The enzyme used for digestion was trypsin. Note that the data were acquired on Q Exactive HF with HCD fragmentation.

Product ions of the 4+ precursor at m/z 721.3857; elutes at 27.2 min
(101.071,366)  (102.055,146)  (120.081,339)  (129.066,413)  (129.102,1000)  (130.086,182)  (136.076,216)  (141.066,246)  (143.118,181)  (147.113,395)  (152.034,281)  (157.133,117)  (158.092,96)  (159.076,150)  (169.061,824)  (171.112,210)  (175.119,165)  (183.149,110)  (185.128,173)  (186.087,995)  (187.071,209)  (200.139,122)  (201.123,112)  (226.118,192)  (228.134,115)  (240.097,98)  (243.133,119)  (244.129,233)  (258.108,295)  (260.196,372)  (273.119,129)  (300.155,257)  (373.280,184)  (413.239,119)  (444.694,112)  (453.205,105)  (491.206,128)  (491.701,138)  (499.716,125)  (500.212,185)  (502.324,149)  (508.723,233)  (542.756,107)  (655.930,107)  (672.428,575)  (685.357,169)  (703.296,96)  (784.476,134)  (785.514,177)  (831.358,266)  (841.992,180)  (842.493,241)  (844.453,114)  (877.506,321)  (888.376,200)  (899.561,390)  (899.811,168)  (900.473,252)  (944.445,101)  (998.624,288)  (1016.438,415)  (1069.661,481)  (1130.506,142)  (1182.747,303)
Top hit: GQSSDREQQIADAADKLAVNIGLEILK
P(correct): 99%
Could also be: none found
PTMs: none; Formula: C122H208N36O44; Precursor error: -0.3 ppm; Neutral mass: 2881.514 Da; Stretches of unproven order: G1-Q2, S4-Q8, A13-D15, G22-L23
Assigned peaks:
(101.071,366)[Imm-Q]  (102.055,146)[Imm-E]  (120.081,339)[?]  (129.066,413)[?]  (129.102,1000)[y1-H2O]  (130.086,182)[y1-NH3]  (136.076,216)[?]  (141.066,246)[?]  (143.118,181)[int AV-CO]  (147.113,395)[y1]  (152.034,281)[?]  (157.133,117)[int IA-CO]  (158.092,96)[a2]  (159.076,150)[int AD-CO]  (169.061,824)[b2-NH3]  (171.112,210)[int AV]  (175.119,165)[?]  (183.149,110)[?]  (185.128,173)[int IA]  (186.087,995)[b2]  (187.071,209)[int AD]  (200.139,122)[int NI-CO]  (201.123,112)[?]  (226.118,192)[?]  (228.134,115)[int NI]  (240.097,98)[int EQ-H2O]  (243.133,119)[int LE]  (244.129,233)[int DK]  (258.108,295)[int EQ]  (260.196,372)[y2]  (273.119,129)[b3]  (300.155,257)[int IAD]  (373.280,184)[y3]  (413.239,119)[int IGLE]  (444.694,112)[b8^2+]  (453.205,105)[?]  (491.206,128)[?]  (491.701,138)[?]  (499.716,125)[b9-H2O^2+]  (500.212,185)[b9-NH3^2+]  (502.324,149)[y4]  (508.723,233)[b9^2+]  (542.756,107)[?]  (655.930,107)[y12^2+]  (672.428,575)[y6]  (685.357,169)[?]  (703.296,96)[?]  (784.476,134)[y15^2+]  (785.514,177)[y7]  (831.358,266)[?]  (841.992,180)[y16^2+]  (842.493,241)[y16^2+ isotope]  (844.453,114)[?]  (877.506,321)[y17^2+]  (888.376,200)[b8]  (899.561,390)[y8]  (899.811,168)[y25^3+]  (900.473,252)[?]  (944.445,101)[?]  (998.624,288)[y9]  (1016.438,415)[b9]  (1069.661,481)[y10]  (1130.506,142)[?]  (1182.747,303)[y11]